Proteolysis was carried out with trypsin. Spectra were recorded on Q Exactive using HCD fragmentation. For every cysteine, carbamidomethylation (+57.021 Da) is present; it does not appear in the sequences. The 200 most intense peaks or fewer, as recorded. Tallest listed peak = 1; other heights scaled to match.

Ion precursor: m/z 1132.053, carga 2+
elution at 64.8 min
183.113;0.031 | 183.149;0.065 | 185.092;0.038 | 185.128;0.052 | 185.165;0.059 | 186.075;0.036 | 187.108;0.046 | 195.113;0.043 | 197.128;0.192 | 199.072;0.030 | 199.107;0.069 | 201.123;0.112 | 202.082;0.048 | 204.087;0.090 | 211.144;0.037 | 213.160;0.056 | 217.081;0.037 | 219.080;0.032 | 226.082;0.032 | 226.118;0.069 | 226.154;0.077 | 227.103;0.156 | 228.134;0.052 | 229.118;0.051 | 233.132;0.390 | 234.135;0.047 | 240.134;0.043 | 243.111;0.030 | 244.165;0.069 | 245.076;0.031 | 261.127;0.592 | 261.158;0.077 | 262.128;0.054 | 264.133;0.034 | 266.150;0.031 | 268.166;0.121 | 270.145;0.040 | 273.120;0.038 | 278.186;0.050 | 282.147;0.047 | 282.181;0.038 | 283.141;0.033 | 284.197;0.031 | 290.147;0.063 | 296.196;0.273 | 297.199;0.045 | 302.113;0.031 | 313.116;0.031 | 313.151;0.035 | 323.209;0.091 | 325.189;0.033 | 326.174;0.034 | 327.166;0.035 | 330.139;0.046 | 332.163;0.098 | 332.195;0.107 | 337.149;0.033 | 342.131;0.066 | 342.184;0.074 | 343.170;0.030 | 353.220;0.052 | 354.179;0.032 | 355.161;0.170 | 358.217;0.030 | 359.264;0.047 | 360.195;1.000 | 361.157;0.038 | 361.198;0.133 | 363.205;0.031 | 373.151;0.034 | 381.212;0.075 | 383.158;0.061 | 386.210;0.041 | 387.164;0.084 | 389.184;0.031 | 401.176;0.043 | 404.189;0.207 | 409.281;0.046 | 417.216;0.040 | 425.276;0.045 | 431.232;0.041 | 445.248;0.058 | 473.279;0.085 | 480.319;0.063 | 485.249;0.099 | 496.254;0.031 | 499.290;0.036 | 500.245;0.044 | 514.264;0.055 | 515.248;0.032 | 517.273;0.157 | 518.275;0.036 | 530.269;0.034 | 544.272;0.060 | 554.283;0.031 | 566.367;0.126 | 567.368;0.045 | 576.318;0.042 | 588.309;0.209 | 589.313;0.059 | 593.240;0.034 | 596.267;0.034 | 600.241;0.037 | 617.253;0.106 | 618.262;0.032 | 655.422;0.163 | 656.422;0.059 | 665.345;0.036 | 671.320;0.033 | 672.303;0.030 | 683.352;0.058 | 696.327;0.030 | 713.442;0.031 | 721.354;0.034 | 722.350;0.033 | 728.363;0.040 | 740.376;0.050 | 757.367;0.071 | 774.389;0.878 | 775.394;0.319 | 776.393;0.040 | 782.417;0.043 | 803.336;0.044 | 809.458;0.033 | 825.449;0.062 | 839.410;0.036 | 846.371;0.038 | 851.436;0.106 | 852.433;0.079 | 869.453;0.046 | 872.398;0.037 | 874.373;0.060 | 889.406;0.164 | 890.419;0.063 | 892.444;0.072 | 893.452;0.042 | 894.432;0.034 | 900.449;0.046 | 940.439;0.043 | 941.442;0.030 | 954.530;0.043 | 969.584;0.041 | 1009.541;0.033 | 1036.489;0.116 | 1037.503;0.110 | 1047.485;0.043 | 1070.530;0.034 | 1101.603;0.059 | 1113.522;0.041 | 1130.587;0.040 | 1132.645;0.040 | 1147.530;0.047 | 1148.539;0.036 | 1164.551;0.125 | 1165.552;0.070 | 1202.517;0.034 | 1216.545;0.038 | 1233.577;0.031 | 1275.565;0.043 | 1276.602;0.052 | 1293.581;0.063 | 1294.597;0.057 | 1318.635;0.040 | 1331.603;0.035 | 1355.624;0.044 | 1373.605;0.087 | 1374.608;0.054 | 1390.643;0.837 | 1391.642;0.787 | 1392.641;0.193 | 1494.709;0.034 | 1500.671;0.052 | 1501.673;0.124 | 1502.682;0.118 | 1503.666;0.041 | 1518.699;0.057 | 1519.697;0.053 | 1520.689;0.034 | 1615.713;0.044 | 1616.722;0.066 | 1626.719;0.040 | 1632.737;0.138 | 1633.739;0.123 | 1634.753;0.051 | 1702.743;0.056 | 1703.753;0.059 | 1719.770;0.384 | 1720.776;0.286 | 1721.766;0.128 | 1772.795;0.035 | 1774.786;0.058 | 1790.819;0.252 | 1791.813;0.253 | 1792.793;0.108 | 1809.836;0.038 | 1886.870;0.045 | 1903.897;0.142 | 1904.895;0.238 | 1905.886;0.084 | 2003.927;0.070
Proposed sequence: M[Oxidation]LVLASNQPEQFDWAINDR
Conf.: 0.99
Calculated mass: 2262.0739 Da
Share of listed intensity explained: 68%
Neutral mass: 2262.091 Da
Interpreted peaks:
- b3, 360.20
- y6, 774.39
- y11, 1390.64
- y11 isotope, 1391.64
- b2, 261.13
- a2, 233.13
- y14, 1719.77
- y6 isotope, 775.39
- y14 isotope, 1720.78
- b3-CH4SO, 296.20
- y15 isotope, 1791.81
- y15, 1790.82
- y16 isotope, 1904.90
- y5, 588.31
- y3, 404.19
- y11 2nd isotope, 1392.64
- b2-CH4SO, 197.13
- int. QPE, 355.16
- y7, 889.41
- y4, 517.27
- int. PE, 227.10
- y16, 1903.90
- y13, 1632.74
- b3 isotope, 361.20
- y14 2nd isotope, 1721.77
- y9, 1164.55
- y12-NH3, 1501.67
- y13 isotope, 1633.74
- y12-NH3 isotope, 1502.68
- y8, 1036.49
- int. PEQFD, 617.25
- int. WAIN, 485.25
- y11-NH3, 1373.61
- b4, 473.28
- y3-NH3, 387.16
- y16 2nd isotope, 1905.89
- b3-H2O, 342.18
- y6-NH3, 757.37
- y9 isotope, 1165.55
- int. PE-CO, 199.11
- int. QP, 226.12
- y13-NH3 isotope, 1616.72
- y10, 1293.58
- b5-CH4SO, 480.32
- y2, 290.15
- y14-NH3 isotope, 1703.75
- int. LV-CO, 185.17
- y5 isotope, 589.31
- y12, 1518.70
- int. LV, 213.16
- y14-NH3, 1702.74
- b2 isotope, 262.13
- y11-NH3 isotope, 1374.61
- y12 isotope, 1519.70
- int. LA, 185.13
- int. IN, 228.13
- y12-H2O, 1500.67
- y13 2nd isotope, 1634.75
- int. SN, 202.08
- y9-NH3, 1147.53
- a2 isotope, 234.14
- int. SNQ, 330.14
- b4-CH4SO, 409.28
- y16-NH3, 1886.87
- b3-CH4SO isotope, 297.20
- y13-NH3, 1615.71
- int. PEQFDW, 803.34
- y4-NH3, 500.25
- y10-H2O, 1275.57
- int. ASNQ, 401.18
- b7-NH3, 728.36
- y6 2nd isotope, 776.39
- y2-NH3, 273.12
- y7-NH3, 872.40
- y4 isotope, 518.28
- y9-NH3 isotope, 1148.54
- y15-H2O, 1772.80
- int. DWA, 373.15
- y12 2nd isotope, 1520.69
- int. QPE-H2O, 337.15
- int. PEQFD isotope, 618.26
- int. DW, 302.11
- int. VLA, 284.20
- int. NQ, 243.11